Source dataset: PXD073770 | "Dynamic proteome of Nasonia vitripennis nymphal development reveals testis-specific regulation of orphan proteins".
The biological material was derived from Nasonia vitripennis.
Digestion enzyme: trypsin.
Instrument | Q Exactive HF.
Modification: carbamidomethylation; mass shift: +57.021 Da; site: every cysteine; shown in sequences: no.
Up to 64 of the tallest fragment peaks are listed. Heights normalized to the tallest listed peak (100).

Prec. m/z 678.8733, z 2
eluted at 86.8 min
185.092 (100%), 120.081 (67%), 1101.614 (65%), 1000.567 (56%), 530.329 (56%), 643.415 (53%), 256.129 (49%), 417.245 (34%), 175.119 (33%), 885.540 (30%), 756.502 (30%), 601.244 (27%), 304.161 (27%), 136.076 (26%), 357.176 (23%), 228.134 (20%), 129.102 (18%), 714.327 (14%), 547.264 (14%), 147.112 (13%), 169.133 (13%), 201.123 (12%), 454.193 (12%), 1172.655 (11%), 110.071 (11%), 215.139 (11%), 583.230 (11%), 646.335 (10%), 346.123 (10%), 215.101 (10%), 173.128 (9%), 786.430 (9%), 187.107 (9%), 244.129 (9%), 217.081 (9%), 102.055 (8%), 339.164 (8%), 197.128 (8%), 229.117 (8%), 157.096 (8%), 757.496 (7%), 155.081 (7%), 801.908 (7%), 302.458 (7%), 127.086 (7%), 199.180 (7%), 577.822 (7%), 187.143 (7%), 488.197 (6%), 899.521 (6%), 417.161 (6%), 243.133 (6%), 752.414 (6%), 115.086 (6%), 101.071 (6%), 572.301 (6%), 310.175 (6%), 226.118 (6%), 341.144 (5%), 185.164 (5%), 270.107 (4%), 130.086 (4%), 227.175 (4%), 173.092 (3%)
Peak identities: imm(E) (102.055) | internal AT-H2O (155.081) | a2 (157.096) | internal AT (173.092) | y1 (175.119) | b2 (185.092) | internal LI-CO (199.180) | internal EL-CO (215.139) | internal TD (217.081) | internal AAT-H2O (226.118) | internal LI (227.175) | a3 (228.134) | internal EL (243.133) | internal AAT (244.129) | b3 (256.129) | y2 (304.161) | b4-H2O (339.164) | internal TDE (346.123) | b4 (357.176) | internal ATDE (417.161) | y3 (417.245) | b5-H2O (454.193) | y4 (530.329) | y10-H2O²⁺ (577.822) | b6-H2O (583.230) | b6 (601.244) | y5 (643.415) | b7 (714.327) | y6 (756.502) | y7 (885.540) | y8 (1000.567) | y9 (1101.614) | y10 (1172.655)
Shortlist: {"[Acetyl]-AAATDELILLER": "99%"}
PTMs: acetylation on the N-terminus; Matched intensity: 69%; Bond coverage: 10 of 11; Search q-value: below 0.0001; Source protein: Proteasome-associated protein ECM29 homolog (A0A7M7QAH5); Species: Nasonia vitripennis; Order not fixed by the main ion series: A1-A2